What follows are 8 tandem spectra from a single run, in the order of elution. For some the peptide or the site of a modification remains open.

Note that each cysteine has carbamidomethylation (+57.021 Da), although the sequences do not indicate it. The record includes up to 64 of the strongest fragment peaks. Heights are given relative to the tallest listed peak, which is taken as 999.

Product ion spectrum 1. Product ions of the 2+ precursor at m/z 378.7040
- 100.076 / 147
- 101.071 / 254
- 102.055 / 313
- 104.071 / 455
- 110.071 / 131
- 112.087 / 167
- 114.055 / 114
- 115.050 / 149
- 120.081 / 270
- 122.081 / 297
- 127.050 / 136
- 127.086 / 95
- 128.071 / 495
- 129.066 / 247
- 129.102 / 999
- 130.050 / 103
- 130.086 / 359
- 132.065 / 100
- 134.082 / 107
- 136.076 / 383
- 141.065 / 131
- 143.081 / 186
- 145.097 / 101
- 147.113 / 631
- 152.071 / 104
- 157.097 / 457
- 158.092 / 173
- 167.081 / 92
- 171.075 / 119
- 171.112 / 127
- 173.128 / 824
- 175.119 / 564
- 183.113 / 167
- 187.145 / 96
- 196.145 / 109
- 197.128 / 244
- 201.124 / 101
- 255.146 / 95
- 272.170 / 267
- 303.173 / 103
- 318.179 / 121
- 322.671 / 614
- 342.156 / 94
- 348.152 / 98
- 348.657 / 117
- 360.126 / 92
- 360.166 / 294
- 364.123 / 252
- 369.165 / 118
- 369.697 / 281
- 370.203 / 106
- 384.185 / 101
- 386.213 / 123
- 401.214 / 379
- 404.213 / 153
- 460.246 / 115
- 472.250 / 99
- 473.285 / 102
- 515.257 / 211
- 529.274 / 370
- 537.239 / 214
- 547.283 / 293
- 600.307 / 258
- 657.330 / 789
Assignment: VGAGAPER, very high
PTMs: none | Backbone bonds with an ion: 6 of 7
Peak identities:
175.12 y(1)
401.21 y(3)
472.25 y(4)
529.27 y(5)
600.31 y(6)
657.33 y(7)
157.10 b(2)
158.09 y(1)-17
384.19 y(3)-17
129.10 a(2)
369.70 precursor-18^2
102.06 E immonium
112.09 R-17 immonium

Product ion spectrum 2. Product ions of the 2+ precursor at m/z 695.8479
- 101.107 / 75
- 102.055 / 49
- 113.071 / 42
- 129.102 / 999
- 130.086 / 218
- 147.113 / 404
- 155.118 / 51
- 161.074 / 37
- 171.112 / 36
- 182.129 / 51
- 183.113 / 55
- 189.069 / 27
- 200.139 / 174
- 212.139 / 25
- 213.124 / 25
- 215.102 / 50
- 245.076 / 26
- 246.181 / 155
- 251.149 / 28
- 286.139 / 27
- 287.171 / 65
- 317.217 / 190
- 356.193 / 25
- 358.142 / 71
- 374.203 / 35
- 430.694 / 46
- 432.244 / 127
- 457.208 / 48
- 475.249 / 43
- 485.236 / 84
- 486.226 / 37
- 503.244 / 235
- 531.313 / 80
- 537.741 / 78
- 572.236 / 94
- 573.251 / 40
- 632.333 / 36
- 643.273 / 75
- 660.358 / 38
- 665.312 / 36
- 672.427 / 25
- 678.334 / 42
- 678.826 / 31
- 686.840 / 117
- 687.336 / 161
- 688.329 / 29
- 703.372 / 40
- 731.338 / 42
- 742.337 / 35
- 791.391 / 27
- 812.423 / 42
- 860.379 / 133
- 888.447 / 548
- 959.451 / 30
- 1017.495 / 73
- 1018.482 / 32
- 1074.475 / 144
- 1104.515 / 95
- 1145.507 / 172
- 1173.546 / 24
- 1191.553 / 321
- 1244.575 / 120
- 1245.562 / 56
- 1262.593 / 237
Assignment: KASSEPMEVDAVK, very high
PTMs: none | Backbone bonds with an ion: 12 of 12
Peak identities:
147.11 y(1)
246.18 y(2)
317.22 y(3)
432.24 y(4)
531.31 y(5)
660.36 y(6)
791.39 y(7)
888.45 y(8)
1017.50 y(9)
1104.52 y(10)
1191.55 y(11)
1262.59 y(12)
200.14 b(2)
287.17 b(3)
374.20 b(4)
503.24 b(5)
731.34 b(7)
860.38 b(8)
430.69 b(8)^2
959.45 b(9)
1074.48 b(10)
537.74 b(10)^2
1145.51 b(11)
1244.58 b(12)
129.10 y(1)-18
130.09 y(1)-17
1173.55 y(11)-18
1245.56 y(12)-17
182.13 b(2)-18
183.11 b(2)-17
356.19 b(4)-18
485.24 b(5)-18
101.11 a(1)
475.25 a(5)
686.84 precursor-18^2
687.34 precursor-17^2
171.11 internal AV
215.10 internal VD
286.14 internal VDA
358.14 internal EPM
457.21 internal PMEV
572.24 internal PMEVD
643.27 internal PMEVDA
102.06 E immonium

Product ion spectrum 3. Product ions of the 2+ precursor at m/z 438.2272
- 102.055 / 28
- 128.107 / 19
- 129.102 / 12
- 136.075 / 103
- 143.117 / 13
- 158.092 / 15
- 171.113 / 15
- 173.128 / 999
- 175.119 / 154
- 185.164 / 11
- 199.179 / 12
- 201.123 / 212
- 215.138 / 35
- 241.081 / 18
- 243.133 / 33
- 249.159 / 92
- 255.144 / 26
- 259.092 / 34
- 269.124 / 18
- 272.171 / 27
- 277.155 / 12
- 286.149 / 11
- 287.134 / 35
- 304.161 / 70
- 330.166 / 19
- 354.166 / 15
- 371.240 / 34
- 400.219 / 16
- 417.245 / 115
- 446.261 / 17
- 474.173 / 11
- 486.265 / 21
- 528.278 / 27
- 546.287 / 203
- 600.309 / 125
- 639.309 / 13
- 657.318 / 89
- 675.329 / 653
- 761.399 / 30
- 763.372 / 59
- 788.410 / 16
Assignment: SLEEIER, high; else SLEELER, very low
The sequence fits with Ile and with Leu.
PTMs: none | Backbone bonds with an ion: 6 of 6
Peak identities (first sequence):
175.12 y(1)
304.16 y(2)
417.25 y(3)
546.29 y(4)
675.33 y(5)
788.41 y(6)
201.12 b(2)
330.17 b(3)
158.09 y(1)-17
286.15 y(2)-18
287.13 y(2)-17
400.22 y(3)-17
528.28 y(4)-18
657.32 y(5)-18
173.13 a(2)
215.14 internal LE-28
241.08 internal EE-18
243.13 internal LE
259.09 internal EE
102.06 E immonium

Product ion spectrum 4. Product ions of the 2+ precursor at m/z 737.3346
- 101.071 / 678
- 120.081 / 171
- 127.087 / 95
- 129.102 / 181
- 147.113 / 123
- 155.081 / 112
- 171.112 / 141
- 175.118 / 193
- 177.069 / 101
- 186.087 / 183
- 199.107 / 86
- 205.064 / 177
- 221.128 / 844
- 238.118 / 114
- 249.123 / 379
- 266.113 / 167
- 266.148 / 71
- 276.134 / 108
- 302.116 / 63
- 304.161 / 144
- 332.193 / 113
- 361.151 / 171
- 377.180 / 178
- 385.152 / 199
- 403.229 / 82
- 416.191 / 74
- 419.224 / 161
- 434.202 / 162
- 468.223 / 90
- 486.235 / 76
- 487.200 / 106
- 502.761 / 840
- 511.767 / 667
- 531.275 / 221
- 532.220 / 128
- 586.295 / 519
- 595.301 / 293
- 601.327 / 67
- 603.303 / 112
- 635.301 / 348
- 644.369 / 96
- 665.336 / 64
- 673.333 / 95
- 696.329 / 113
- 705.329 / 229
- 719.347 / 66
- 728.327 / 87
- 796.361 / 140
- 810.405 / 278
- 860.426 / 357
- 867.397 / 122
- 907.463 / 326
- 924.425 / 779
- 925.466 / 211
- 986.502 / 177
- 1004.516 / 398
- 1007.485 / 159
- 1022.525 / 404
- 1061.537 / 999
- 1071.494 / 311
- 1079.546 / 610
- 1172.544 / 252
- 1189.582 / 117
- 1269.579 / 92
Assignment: M[Oxidation]GPTFGAMM[Oxidation]VSGQK, moderate; else M[Oxidation]GPTFGAM[Oxidation]MVSGQK, very low
The fragments leave the site open.
Peak identities (first sequence):
147.11 y(1)
332.19 y(3)
419.22 y(4)
665.34 y(6)
796.36 y(7)
867.40 y(8)
434.20 y(8)^2
924.43 y(9)
1071.49 y(10)
1172.54 y(11)
1269.58 y(12)
635.30 y(12)^2
205.06 b(2)
302.12 b(3)
129.10 y(1)-18
601.33 y(6)-64
860.43 y(9)-64
603.30 y(12)-64^2
238.12 b(3)-64
385.15 b(4)-18
486.24 b(5)-64
532.22 b(5)-18
177.07 a(2)
705.33 precursor-64^2
728.33 precursor-18^2
276.13 internal FGA
377.18 internal TFGA
101.07 Q immonium
120.08 F immonium

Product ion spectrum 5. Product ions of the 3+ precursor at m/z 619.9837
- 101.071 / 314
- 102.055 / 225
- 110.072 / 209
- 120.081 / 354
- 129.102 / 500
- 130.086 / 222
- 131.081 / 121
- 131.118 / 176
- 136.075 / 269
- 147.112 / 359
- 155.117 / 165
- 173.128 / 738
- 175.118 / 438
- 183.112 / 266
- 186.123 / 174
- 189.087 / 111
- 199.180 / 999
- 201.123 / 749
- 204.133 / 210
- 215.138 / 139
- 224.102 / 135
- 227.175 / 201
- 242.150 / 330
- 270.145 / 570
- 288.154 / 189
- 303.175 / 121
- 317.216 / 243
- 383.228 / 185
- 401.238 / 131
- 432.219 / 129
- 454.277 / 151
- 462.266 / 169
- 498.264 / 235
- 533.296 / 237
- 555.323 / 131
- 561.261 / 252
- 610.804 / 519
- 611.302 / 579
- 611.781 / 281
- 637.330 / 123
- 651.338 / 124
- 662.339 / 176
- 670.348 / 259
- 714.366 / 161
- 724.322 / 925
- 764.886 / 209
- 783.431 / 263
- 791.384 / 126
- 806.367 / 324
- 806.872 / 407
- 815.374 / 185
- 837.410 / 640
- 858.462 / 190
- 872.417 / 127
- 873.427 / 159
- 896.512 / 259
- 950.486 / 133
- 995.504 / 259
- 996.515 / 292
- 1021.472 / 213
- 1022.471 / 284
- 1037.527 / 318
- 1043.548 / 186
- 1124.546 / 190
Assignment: ISETGAQQM[Oxidation]LLDTHAVK, very high
PTMs: oxidation on M9 | Backbone bonds with an ion: 12 of 16
Peak identities:
147.11 y(1)
317.22 y(3)
454.28 y(4)
555.32 y(5)
670.35 y(6)
783.43 y(7)
896.51 y(8)
1043.55 y(9)
714.37 y(13)^2
764.89 y(14)^2
201.12 b(2)
815.37 b(8)
806.87 b(15)^2
129.10 y(1)-18
130.09 y(1)-17
183.11 b(2)-18
173.13 a(2)
101.07 Q immonium
102.06 E immonium
110.07 H immonium
Apparently also in the isolation window: LIQDNHLTEEEASSLR [z=3] - y(1) 175.12, b(2) 227.18, y(4) 462.27, y(6) 662.34, y(7) 791.38, y(9) 1021.47

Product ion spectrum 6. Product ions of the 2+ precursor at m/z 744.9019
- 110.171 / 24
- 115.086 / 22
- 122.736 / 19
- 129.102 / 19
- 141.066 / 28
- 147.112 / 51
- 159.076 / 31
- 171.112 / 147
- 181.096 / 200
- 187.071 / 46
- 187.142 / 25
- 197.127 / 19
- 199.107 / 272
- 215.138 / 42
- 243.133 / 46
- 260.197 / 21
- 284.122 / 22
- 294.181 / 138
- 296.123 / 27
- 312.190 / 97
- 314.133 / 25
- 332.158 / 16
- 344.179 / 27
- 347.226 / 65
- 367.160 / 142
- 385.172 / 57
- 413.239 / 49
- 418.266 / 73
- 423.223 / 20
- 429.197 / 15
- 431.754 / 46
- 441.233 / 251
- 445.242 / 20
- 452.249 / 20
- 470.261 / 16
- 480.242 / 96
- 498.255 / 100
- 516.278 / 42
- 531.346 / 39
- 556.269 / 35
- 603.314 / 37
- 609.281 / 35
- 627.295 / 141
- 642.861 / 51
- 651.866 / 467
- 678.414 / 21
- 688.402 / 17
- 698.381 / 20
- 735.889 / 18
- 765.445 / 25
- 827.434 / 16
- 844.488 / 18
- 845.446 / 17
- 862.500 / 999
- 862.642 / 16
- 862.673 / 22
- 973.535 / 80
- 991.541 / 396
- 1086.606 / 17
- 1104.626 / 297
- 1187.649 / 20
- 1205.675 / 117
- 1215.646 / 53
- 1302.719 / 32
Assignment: ADPTLEPSFLASLK, very high
PTMs: none | Backbone bonds with an ion: 12 of 13
Peak identities:
147.11 y(1)
260.20 y(2)
347.23 y(3)
418.27 y(4)
531.35 y(5)
678.41 y(6)
765.45 y(7)
862.50 y(8)
431.75 y(8)^2
991.54 y(9)
1104.63 y(10)
1205.68 y(11)
1302.72 y(12)
651.87 y(12)^2
187.07 b(2)
284.12 b(3)
385.17 b(4)
498.26 b(5)
627.30 b(6)
129.10 y(1)-18
844.49 y(8)-18
973.54 y(9)-18
1086.61 y(10)-18
1187.65 y(11)-18
642.86 y(12)-18^2
367.16 b(4)-18
480.24 b(5)-18
609.28 b(6)-18
159.08 a(2)
470.26 a(5)
735.89 precursor-18^2
171.11 internal PT-28
181.10 internal PT-18
187.14 internal TL-28
197.13 internal TL-18
199.11 internal PT
215.14 internal TL
243.13 internal LE
294.18 internal PTL-18
296.12 internal DPT-18
312.19 internal PTL
314.13 internal DPT
332.16 internal PSF
344.18 internal TLE
441.23 internal PTLE
445.24 internal PSFL
516.28 internal PSFLA
603.31 internal PSFLAS

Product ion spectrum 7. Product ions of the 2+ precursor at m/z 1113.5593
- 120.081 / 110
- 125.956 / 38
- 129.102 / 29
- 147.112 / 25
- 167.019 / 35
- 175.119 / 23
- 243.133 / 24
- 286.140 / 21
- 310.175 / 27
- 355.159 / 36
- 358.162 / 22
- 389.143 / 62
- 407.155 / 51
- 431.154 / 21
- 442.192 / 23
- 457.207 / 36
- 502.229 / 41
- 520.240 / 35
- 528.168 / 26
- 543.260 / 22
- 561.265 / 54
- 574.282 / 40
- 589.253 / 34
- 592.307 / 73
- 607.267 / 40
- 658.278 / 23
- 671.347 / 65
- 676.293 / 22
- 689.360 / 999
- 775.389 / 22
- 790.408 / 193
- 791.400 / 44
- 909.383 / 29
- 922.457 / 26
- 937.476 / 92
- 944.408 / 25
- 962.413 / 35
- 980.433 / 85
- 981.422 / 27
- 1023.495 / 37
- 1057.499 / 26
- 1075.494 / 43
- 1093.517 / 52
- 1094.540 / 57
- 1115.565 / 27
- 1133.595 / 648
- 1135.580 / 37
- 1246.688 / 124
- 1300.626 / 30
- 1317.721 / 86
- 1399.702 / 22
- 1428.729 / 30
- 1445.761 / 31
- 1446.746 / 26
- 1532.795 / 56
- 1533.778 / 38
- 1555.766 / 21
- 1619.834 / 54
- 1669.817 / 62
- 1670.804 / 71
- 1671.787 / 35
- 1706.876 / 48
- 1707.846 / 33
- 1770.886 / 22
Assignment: GDFSLSSSQALPVFTPPGQYK, very high
PTMs: none | Backbone bonds with an ion: 14 of 20
Peak identities:
147.11 y(1)
310.18 y(2)
592.31 y(5)
689.36 y(6)
790.41 y(7)
937.48 y(8)
1133.60 y(10)
1246.69 y(11)
1317.72 y(12)
1445.76 y(13)
1532.80 y(14)
1619.83 y(15)
1706.88 y(16)
407.16 b(4)
520.24 b(5)
607.27 b(6)
909.38 b(9)
980.43 b(10)
1093.52 b(11)
129.10 y(1)-18
1428.73 y(13)-17
389.14 b(4)-18
502.23 b(5)-18
589.25 b(6)-18
676.29 b(7)-18
962.41 b(10)-18
1075.49 b(11)-18
1770.89 b(18)-18
120.08 F immonium

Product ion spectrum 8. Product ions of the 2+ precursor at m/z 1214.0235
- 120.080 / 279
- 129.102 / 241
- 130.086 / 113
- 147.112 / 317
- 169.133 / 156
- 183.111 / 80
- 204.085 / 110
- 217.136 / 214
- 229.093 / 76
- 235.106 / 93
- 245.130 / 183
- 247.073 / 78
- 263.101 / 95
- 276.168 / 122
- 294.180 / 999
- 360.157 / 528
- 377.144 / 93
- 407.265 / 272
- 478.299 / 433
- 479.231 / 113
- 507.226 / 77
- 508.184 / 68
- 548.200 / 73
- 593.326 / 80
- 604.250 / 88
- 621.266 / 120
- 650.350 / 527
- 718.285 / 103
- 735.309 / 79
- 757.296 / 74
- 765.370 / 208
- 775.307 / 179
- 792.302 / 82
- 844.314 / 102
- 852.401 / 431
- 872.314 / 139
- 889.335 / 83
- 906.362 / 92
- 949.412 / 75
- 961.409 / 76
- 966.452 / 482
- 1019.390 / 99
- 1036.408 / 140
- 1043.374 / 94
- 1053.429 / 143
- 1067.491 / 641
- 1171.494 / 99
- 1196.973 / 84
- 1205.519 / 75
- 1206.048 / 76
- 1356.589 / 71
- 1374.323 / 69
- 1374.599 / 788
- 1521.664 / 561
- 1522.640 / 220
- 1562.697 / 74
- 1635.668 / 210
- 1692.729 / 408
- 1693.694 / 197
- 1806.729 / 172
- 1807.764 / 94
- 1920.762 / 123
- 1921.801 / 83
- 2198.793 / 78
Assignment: LMDFNNGNFCFTNSDGDAIFK, very high
PTMs: only the fixed ones | Backbone bonds with an ion: 17 of 20
Peak identities:
147.11 y(1)
294.18 y(2)
407.27 y(3)
478.30 y(4)
593.33 y(5)
650.35 y(6)
765.37 y(7)
852.40 y(8)
966.45 y(9)
1067.49 y(10)
1374.60 y(12)
1521.66 y(13)
1692.73 y(15)
245.13 b(2)
360.16 b(3)
507.23 b(4)
621.27 b(5)
735.31 b(6)
906.36 b(8)
1053.43 b(9)
129.10 y(1)-18
130.09 y(1)-17
276.17 y(2)-18
949.41 y(9)-17
1356.59 y(12)-18
604.25 b(5)-17
718.29 b(6)-17
775.31 b(7)-17
889.34 b(8)-17
1036.41 b(9)-17
217.14 a(2)
479.23 a(4)
1205.52 precursor-17^2
229.09 internal NN
235.11 internal DF-28
247.07 internal MD
263.10 internal DF
377.14 internal DFN
508.18 internal MDFN
120.08 F immonium

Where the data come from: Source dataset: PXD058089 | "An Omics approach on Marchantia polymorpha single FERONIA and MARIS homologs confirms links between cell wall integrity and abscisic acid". The sample is from Marchantia polymorpha. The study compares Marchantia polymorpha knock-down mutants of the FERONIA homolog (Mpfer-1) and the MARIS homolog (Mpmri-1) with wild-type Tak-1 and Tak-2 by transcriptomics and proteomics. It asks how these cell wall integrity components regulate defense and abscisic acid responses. Recorded for this sample: run type: fraction series; material: thallus with rhizoids; pooled conditions: Tak-1, Tak-2, Mpfer-1, Mpmri-1; extract: strong cation exchange fractionation; fraction: SCX fraction 6. Protease: trypsin. Instrument = Q Exactive Plus; fragmentation = HCD.